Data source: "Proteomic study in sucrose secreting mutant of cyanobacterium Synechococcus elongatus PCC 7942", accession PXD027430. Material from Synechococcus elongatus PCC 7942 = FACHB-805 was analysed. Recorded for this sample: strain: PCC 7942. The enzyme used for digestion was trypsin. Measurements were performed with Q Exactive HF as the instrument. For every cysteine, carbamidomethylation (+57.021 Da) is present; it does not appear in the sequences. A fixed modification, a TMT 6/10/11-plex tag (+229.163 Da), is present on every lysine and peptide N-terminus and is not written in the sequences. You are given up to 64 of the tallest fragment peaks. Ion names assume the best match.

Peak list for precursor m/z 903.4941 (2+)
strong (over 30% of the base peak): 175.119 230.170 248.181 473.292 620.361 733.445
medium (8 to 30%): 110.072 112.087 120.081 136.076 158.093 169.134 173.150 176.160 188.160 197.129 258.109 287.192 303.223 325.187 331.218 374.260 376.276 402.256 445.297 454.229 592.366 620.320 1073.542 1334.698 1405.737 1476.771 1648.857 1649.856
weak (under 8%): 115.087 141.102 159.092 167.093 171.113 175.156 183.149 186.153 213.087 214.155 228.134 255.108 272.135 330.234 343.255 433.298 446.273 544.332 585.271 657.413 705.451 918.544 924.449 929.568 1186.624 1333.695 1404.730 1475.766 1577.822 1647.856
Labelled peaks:
- y1, 175.119
- y5, 620.320
- y9, 1073.542
- y10, 1186.624
- y11, 1333.695
- y13, 1475.766
- b1, 331.218
- b2, 402.256
- b3, 473.292
- b4, 620.361
- b5, 733.445
- b7, 929.568
- b11, 1404.730
- y1-NH3, 158.093
- y2-NH3, 272.135
- a1, 303.223
- a2, 374.260
- a3, 445.297
- a4, 592.366
- a5, 705.451
- PV-CO internal, 169.134
- PV internal, 197.129
- VQ internal, 228.134
- QE internal, 258.109
- PVQ internal, 325.187
- PVQE internal, 454.229
- PVQEM internal, 585.271
- immonium R-NH3, 112.087
- immonium F, 120.081
- cleaved tag, 230.170
- b11 isotope, 1405.737
ID: TAAFLPVQEMSINR
Confidence: very strong
Close rivals: -
Modifications: only the fixed ones
Elemental formula: C77[13C]4H133N20[15N]O23S
Intensity explained: 67%
Backbone bonds with an ion: 9 of 13
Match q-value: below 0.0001
Taxon: Synechococcus sp.
Observed mass: 1804.974 Da
Order not fixed by the main ion series: P6-V7, Q8-E9, M10-S11, I12-N13